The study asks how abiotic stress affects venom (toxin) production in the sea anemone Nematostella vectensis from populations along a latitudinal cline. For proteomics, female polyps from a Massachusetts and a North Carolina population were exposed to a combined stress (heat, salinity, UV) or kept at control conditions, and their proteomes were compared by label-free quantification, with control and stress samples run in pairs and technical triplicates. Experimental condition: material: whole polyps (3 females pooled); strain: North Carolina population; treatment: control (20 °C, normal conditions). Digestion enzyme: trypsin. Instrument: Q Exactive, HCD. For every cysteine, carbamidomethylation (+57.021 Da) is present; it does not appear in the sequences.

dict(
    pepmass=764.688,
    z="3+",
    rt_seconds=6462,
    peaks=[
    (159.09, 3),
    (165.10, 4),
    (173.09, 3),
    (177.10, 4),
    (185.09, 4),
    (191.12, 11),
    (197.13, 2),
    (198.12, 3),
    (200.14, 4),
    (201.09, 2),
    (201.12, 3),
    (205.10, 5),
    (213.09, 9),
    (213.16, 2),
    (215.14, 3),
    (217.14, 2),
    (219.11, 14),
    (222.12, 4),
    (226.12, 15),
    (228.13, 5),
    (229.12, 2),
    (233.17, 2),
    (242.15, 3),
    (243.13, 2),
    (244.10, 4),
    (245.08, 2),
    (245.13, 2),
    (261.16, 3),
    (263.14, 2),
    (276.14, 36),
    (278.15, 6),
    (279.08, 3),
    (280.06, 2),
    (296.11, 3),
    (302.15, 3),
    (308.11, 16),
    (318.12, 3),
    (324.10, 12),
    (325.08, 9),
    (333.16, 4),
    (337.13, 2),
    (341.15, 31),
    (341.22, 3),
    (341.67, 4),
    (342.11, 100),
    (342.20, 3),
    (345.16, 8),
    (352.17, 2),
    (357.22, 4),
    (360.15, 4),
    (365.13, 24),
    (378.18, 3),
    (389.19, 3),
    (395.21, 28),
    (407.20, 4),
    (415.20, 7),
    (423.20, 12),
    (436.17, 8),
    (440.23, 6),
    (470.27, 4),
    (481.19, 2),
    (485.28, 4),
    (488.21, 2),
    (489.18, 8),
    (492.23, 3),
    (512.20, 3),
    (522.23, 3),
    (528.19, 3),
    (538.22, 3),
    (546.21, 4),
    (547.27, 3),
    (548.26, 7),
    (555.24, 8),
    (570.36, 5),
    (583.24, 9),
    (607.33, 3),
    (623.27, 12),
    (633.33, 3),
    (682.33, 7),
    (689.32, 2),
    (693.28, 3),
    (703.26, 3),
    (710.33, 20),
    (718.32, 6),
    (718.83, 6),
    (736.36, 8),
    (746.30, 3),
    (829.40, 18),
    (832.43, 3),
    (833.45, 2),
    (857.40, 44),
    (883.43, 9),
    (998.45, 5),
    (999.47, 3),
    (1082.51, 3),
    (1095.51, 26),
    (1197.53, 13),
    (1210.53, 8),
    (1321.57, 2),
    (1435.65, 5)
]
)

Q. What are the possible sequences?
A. FRENYFPQDPDFITDEMK, probability 99%

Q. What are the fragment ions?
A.
278.15  y2
341.15  PQD internal
360.15  PDF internal
389.19  y3-H2O
407.20  y3
488.21  FPQD internal
522.23  y4
547.27  b4
548.26  y9(2+)
623.27  y5
682.33  a5
689.32  PDFITD internal
710.33  b5
718.32  y12(2+)
718.83  y12(2+)+i
736.36  y6
829.40  a6
857.40  b6
883.43  y7
998.45  y8
1082.51  b8
1095.51  y9
1197.53  b9
1210.53  y10
1321.57  y11-NH3
1435.65  y12

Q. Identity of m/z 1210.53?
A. m/z 1210.53, ion y10, the last 10 residues (DPDFITDEMK), charge 1+.

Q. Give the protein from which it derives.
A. Uncharacterized protein (NEMVEDRAFT_v1g70038, A7S7J2), residues 28 to 45.

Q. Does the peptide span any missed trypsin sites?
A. The sequence shows 1: after R2.